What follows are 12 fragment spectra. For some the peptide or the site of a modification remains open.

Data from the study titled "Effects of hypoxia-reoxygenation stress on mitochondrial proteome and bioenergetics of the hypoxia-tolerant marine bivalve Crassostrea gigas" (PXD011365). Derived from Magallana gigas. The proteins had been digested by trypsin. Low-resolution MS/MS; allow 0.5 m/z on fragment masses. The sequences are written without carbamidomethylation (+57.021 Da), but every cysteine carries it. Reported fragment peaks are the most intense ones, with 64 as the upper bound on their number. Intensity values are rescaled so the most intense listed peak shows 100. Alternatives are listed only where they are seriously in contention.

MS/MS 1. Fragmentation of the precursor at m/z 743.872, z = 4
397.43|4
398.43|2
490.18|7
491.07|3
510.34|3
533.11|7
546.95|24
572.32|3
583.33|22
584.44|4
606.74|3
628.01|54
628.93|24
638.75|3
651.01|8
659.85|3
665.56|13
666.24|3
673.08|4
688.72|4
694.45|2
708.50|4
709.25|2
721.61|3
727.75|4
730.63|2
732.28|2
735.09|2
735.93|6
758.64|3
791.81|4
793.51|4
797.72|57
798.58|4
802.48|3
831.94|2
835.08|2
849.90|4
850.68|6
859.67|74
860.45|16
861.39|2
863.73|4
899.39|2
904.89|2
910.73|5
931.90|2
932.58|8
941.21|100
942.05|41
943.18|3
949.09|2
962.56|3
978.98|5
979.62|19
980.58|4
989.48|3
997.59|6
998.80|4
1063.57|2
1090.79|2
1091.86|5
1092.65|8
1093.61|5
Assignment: KDPEIPLGELYNN[Deamidated]IYIHPDPDYTVR
Probability: 65%
Also possible: KDPEIPLGELYN[Deamidated]NIYIHPDPDYTVR (20%)
Annotation under the best match: [(546.95, "b10^2"), (583.33, "b5"), (584.44, "b5+i"), (628.01, "y15^3"), (793.51, "b7"), (797.72, "y20^3"), (802.48, "y13^2"), (859.67, "y14^2"), (941.21, "y15^2"), (979.62, "b9"), (980.58, "b9+i"), (1092.65, "b10"), (1093.61, "b10+i")]

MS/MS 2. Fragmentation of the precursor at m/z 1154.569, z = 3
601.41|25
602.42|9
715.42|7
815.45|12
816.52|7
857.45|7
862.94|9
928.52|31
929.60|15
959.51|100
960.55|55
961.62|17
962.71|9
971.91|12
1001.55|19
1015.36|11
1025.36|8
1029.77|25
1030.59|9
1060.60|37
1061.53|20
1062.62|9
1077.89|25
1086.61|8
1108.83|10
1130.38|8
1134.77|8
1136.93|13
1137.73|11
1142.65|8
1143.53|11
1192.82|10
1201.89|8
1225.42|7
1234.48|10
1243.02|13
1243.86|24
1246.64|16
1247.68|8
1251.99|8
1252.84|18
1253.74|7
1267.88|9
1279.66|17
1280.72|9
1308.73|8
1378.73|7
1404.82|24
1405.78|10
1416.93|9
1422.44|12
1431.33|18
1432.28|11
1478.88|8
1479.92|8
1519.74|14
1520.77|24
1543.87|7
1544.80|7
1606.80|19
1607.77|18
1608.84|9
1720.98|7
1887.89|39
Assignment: IDKDQSGAISASELQQALSN[Deamidated]GTWTPFNPETVR
Probability: 85%
Also possible: -
PTMs: deamidation on N20
Calculated monoisotopic mass: 3460.6747 Da
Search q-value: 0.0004
Protein: Programmed cell death protein 6 (A0A8W8MVC2)
Annotation: [(601.41, "y5"), (602.42, "y5+i"), (715.42, "y6"), (815.45, "b8"), (816.52, "b8+i"), (862.94, "b17-H2O^2"), (928.52, "b9 or b18^2"), (959.51, "y8"), (960.55, "y8+i"), (971.91, "b19^2"), (1029.77, "b20^2"), (1060.60, "y9"), (1061.53, "y9+i"), (1086.61, "b11"), (1108.83, "b22^2"), (1192.82, "b23-H2O^2"), (1201.89, "b23^2"), (1246.64, "y10"), (1247.68, "y10+i"), (1267.88, "y23^2"), (1404.82, "y12"), (1405.78, "y12+i"), (1422.44, "b27-H2O^2"), (1431.33, "b27^2"), (1519.74, "y13"), (1543.87, "b15"), (1606.80, "y14"), (1607.77, "y14+i")]

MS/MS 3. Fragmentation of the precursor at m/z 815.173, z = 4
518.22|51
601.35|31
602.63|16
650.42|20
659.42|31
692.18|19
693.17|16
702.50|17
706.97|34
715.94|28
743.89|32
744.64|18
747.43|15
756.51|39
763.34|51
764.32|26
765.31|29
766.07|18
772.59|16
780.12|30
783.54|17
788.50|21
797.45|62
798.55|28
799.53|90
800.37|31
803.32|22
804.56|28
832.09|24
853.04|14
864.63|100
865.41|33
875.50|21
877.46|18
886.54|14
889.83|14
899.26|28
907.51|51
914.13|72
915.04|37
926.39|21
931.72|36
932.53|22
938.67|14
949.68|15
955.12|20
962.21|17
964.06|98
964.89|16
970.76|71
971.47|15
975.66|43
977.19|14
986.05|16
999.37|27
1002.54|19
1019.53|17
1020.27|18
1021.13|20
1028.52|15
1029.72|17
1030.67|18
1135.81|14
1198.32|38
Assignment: EATESDKLQSDILVLQRPLEEVAEVMADK as its M+1 isotope
Probability: 99%
Also possible: -
PTMs: none
Calculated monoisotopic mass: 3255.6544 Da
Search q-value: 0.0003
Annotation: [(518.22, "b5"), (659.42, "b12^2"), (692.18, "y6"), (715.94, "b13^2"), (743.89, "y13^2"), (756.51, "b14-H2O^2 or b20^3"), (763.34, "y7"), (764.32, "y7+i"), (765.31, "b14^2"), (864.63, "y15^2"), (914.13, "y16^2 or y24^3"), (964.06, "b17^2"), (970.76, "y17^2"), (975.66, "b26^3"), (1002.54, "b9"), (1198.32, "b21^2")]

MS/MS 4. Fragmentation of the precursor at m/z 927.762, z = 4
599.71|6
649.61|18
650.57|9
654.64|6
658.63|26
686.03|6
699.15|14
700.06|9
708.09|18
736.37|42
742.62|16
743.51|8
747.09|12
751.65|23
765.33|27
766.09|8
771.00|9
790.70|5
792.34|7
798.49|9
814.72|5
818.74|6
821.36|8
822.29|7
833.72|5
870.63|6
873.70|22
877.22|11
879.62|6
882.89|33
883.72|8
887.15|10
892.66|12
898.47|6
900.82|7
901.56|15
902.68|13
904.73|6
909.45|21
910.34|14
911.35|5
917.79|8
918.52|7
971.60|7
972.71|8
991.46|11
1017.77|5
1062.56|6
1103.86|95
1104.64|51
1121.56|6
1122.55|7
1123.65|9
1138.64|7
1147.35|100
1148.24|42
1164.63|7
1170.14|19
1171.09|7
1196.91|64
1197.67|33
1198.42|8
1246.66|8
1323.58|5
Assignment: KAPPPATEVNGPGVVSPQDINVGIN[Deamidated]SPVRPLPPPPAK
Probability: 45%
Also possible: KAPPPATEVNGPGVVSPQDINVGINSPVRPLPPPPAK as its M+1 isotope (10%); KAPPPATEVNGPGVVSPQDIN[Deamidated]VGINSPVRPLPPPPAK (5%); KAPPPATEVN[Deamidated]GPGVVSPQDINVGINSPVRPLPPPPAK (5%)
Annotation under the best match: [(658.63, "b14^2"), (708.09, "b15^2"), (736.37, "y21^3"), (742.62, "y14^2 or b16-H2O^2"), (751.65, "b16^2"), (771.00, "y15^2"), (792.34, "b8"), (798.49, "y8-H2O or y23^3"), (882.89, "y26^3"), (972.71, "y9"), (1062.56, "b11"), (1103.86, "y21^2"), (1147.35, "y22^2"), (1196.91, "y23^2"), (1246.66, "y24^2")]

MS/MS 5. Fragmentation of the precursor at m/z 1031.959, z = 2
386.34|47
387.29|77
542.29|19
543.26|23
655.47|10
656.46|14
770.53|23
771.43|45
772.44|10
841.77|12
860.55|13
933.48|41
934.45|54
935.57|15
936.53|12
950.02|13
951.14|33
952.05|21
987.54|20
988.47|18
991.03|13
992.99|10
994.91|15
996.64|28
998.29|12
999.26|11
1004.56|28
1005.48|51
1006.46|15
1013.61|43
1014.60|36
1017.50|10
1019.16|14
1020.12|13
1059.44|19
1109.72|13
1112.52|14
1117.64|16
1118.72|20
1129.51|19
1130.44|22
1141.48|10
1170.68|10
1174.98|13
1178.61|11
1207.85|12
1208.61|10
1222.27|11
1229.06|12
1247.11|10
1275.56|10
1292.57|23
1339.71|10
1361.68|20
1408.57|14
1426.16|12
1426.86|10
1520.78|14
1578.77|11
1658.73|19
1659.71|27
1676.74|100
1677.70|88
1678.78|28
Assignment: YYDEMNELAYDLGVPN[Deamidated]R
Probability: 80%
Also possible: YYDEMN[Deamidated]ELAYDLGVPNR (10%)
Annotation under the best match: [(387.29, "y3"), (543.26, "y5 or a4"), (656.46, "y6"), (771.43, "y7"), (772.44, "y7+i"), (934.45, "y8"), (935.57, "y8+i"), (987.54, "y9-H2O"), (1005.48, "y9"), (1006.46, "y9+i"), (1112.52, "b9-NH3"), (1118.72, "y10"), (1129.51, "b9"), (1275.56, "b10-NH3"), (1292.57, "b10"), (1361.68, "y12"), (1520.78, "b12"), (1658.73, "b14-H2O"), (1659.71, "b14-NH3"), (1676.74, "b14"), (1677.70, "b14+i")]

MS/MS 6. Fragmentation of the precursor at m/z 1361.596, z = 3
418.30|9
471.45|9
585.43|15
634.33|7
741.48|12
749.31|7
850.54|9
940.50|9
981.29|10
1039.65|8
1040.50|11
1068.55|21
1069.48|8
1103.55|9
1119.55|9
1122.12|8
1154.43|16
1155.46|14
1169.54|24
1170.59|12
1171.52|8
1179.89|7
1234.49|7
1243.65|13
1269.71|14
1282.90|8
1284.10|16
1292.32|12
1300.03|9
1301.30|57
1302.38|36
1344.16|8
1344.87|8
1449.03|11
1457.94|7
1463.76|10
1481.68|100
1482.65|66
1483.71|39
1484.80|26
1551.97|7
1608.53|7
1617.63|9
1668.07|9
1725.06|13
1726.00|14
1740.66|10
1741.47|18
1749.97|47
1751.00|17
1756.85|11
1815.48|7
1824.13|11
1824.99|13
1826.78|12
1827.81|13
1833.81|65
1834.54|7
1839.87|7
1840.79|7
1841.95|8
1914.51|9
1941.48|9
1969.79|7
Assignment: KVEVEPEEVDDVDNSAASDLTDN[Deamidated]EPSQTSMTDSEPSSK
Probability: 45%
Also possible: KVEVEPEEVDDVDNSAASDLTDNEPSQTSMTDSEPSSK as its M+1 isotope (25%); KVEVEPEEVDDVDNSAASDLTDNEPSQ[Deamidated]TSMTDSEPSSK (15%); KVEVEPEEVDDVDN[Deamidated]SAASDLTDNEPSQTSMTDSEPSSK (5%)
Annotation under the best match: [(418.30, "y4"), (585.43, "b5"), (634.33, "y6"), (741.48, "y14^2"), (749.31, "y7"), (850.54, "y8"), (940.50, "b8"), (981.29, "y9"), (1039.65, "b9"), (1068.55, "y10"), (1069.48, "y10+i"), (1122.12, "b21^2"), (1154.43, "b10"), (1155.46, "b10+i"), (1169.54, "y11"), (1170.59, "y11+i"), (1179.89, "b22^2"), (1234.49, "y24-H2O^2"), (1243.65, "y24^2"), (1269.71, "b11"), (1457.94, "b27^2"), (1463.76, "y14-H2O"), (1481.68, "y14"), (1482.65, "y14+i"), (1551.97, "b29^2"), (1617.63, "b30^2"), (1668.07, "b31^2"), (1749.97, "y33^2"), (1826.78, "b17"), (1827.81, "b17+i")]

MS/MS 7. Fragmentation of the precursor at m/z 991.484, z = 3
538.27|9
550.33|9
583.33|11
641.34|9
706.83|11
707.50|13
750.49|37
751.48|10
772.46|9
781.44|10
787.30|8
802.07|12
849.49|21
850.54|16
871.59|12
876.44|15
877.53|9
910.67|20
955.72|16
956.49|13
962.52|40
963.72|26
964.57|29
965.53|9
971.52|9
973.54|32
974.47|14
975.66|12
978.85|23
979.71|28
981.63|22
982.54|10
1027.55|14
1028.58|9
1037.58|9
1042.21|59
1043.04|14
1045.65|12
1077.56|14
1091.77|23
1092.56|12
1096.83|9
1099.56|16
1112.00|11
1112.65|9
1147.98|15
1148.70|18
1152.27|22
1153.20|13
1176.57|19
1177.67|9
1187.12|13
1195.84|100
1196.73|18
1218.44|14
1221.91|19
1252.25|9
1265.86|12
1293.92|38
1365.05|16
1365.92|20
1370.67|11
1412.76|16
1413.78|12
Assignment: EAGQGSFLVRPSENSPGNYSLFVLCDK as its M+1 isotope
Probability: 55%
Also possible: EAGQGSFLVRPSEN[Deamidated]SPGNYSLFVLCDK (30%)
Annotation under the best match: [(750.49, "y13^2"), (781.44, "y6"), (876.44, "y7-H2O"), (877.53, "y7-H2O+i"), (981.63, "y8"), (982.54, "y8+i"), (1027.55, "b10-H2O"), (1028.58, "b10-H2O+i"), (1042.21, "y18^2"), (1045.65, "b10"), (1091.77, "y19^2"), (1147.98, "y20^2"), (1221.91, "y21^2"), (1293.92, "y23^2"), (1412.76, "y12"), (1413.78, "y12+i")]

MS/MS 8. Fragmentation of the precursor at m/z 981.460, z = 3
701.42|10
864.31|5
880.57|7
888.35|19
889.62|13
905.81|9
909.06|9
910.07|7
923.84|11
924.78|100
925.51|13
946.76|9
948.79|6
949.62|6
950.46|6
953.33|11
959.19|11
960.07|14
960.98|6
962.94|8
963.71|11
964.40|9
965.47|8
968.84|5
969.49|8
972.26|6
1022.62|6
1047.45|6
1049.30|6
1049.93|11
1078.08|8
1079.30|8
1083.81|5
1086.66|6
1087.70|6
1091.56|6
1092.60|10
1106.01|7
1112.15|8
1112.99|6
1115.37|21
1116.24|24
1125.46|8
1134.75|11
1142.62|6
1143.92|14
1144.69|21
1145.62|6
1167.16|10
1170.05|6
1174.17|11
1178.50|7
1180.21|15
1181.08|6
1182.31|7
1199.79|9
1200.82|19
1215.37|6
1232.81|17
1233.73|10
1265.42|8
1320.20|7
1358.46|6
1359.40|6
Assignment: EIFSQYASVVEDGEQYMTYGDLIQR as its M+1 isotope
Probability: 65%
Also possible: -
Annotation: [(701.42, "y6"), (864.31, "y7"), (923.84, "b16^2"), (959.19, "y16^2"), (1087.70, "y19^2"), (1320.20, "b23^2")]

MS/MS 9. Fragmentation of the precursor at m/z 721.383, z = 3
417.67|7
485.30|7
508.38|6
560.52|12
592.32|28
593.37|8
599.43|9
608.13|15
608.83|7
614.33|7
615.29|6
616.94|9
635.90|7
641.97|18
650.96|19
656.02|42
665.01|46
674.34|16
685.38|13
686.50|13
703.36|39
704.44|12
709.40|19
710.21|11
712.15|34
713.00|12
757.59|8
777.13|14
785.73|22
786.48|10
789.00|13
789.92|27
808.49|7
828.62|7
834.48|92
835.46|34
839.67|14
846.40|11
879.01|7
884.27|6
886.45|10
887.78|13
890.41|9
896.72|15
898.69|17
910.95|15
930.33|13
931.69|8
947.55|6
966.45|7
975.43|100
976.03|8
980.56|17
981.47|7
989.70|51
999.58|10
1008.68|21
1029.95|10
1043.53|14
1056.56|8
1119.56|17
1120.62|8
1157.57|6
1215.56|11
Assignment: ALDANTSKELN[Deamidated]GILEGFLQK
Probability: 90%
Also possible: -
PTMs: deamidation on N11
Calculated monoisotopic mass: 2161.1267 Da
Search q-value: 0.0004
Annotation: [(417.67, "y7^2"), (485.30, "b5"), (560.52, "y10^2"), (592.32, "y5"), (593.37, "y5+i"), (599.43, "b12-H2O^2"), (616.94, "y11^2"), (656.02, "b13-H2O^2"), (665.01, "b13^2"), (703.36, "y6-H2O"), (704.44, "y6-H2O+i"), (789.00, "y14^2"), (834.48, "y7"), (835.46, "y7+i"), (839.67, "y15^2"), (879.01, "b17-H2O^2"), (896.72, "y16^2"), (930.33, "b9"), (947.55, "y8"), (989.70, "y18^2"), (999.58, "b19-H2O^2"), (1008.68, "b19^2"), (1043.53, "b10"), (1119.56, "y10"), (1120.62, "y10+i"), (1215.56, "b12")]

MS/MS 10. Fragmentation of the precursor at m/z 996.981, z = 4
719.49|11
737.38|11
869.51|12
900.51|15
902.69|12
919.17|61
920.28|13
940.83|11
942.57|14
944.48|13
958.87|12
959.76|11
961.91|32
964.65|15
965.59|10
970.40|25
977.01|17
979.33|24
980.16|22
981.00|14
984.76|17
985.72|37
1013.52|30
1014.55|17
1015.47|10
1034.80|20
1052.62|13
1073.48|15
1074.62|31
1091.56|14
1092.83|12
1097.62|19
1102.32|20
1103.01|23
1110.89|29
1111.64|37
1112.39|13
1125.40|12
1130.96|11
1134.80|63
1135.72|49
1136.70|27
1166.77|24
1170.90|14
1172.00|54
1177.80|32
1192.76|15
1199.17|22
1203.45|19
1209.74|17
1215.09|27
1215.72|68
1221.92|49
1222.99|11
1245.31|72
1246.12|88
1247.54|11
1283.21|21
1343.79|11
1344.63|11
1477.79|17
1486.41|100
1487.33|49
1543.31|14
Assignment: HLASGLTGYIPSNYISKDDDTPQTQDWWYNVDRK as its M+1 isotope
Probability: 85%
Also possible: HLASGLTGYIPSN[Deamidated]YISKDDDTPQTQDWWYNVDRK (5%)
PTMs: none
Calculated monoisotopic mass: 3982.8762 Da
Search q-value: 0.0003
Annotation under the best match: [(719.49, "b8-H2O"), (737.38, "b8"), (900.51, "b9"), (919.17, "y14^2"), (1013.52, "b10"), (1014.55, "b10+i"), (1074.62, "b20^2"), (1091.56, "y17^2"), (1125.40, "b21^2"), (1166.77, "y8"), (1199.17, "y19^2"), (1221.92, "y31^3"), (1245.31, "y32^3"), (1283.21, "y33^3"), (1486.41, "y24^2")]

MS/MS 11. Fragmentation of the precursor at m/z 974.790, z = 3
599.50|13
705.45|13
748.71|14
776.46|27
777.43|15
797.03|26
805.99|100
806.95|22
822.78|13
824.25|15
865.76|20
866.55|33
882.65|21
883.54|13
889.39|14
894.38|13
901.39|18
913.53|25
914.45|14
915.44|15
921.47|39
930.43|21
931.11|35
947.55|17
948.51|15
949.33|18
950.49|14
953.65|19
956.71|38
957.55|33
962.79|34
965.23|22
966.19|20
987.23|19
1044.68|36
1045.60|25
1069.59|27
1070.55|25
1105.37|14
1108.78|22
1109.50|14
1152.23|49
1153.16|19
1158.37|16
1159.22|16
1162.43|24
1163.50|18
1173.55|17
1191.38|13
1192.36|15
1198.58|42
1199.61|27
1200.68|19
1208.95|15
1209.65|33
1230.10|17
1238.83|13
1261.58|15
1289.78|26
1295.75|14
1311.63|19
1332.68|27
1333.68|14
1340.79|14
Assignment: CPSCNSQDLESFNAIEVGHAFLLGQK as its M+1 isotope
Probability: 95%
Also possible: -
PTMs: only the fixed ones
Calculated monoisotopic mass: 2920.3484 Da
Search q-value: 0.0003
Protein: Probable proline--tRNA ligase, mitochondrial (CGI_10019275, K1RN82)
Annotation: [(705.45, "y6"), (776.46, "y7"), (777.43, "y7+i"), (805.99, "b14^2"), (822.78, "y15^2"), (913.53, "y8"), (914.45, "y8+i"), (921.47, "y25^3 or y17-H2O^2"), (930.43, "y17^2"), (949.33, "b8"), (950.49, "b8+i"), (987.23, "y18^2"), (1044.68, "y19^2"), (1069.59, "y10"), (1108.78, "y20^2 or b20^2"), (1152.23, "y21^2"), (1191.38, "b10"), (1198.58, "y11"), (1199.61, "y11+i"), (1295.75, "b23^2"), (1311.63, "y12"), (1332.68, "y24^2")]

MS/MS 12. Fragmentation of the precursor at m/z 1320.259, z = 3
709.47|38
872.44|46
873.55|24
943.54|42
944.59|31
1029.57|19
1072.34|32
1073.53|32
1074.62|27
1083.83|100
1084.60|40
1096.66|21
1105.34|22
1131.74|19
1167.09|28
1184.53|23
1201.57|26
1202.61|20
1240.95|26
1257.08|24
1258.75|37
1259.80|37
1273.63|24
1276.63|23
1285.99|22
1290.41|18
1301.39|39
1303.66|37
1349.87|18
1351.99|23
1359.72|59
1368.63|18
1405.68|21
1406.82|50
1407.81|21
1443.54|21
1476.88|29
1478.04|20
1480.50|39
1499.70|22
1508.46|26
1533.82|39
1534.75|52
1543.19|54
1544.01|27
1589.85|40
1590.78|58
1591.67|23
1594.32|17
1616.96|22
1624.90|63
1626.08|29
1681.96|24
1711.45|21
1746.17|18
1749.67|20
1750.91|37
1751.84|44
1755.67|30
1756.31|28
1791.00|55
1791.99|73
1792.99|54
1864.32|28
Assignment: DMAAFNERPIIFALSNPTSM[Oxidation]SECSAEEAYNFSEGR as its M+1 isotope
Probability: 85%
Also possible: -
PTMs: oxidation on M20
Calculated monoisotopic mass: 3956.7292 Da
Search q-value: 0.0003
Protein: Malic enzyme (CGI_10002873, K1RAP8)
Annotation: [(709.47, "y6"), (872.44, "y7"), (873.55, "y7+i"), (943.54, "y8"), (1029.57, "b19-H2O^2"), (1201.57, "y10"), (1202.61, "y10+i"), (1258.75, "b11"), (1359.72, "y12"), (1405.68, "b12"), (1443.54, "b26^2"), (1476.88, "b13"), (1478.04, "b13+i"), (1508.46, "b27^2"), (1534.75, "b28-H2O^2"), (1589.85, "b14"), (1755.67, "b31^2"), (1791.00, "b16"), (1791.99, "b16+i")]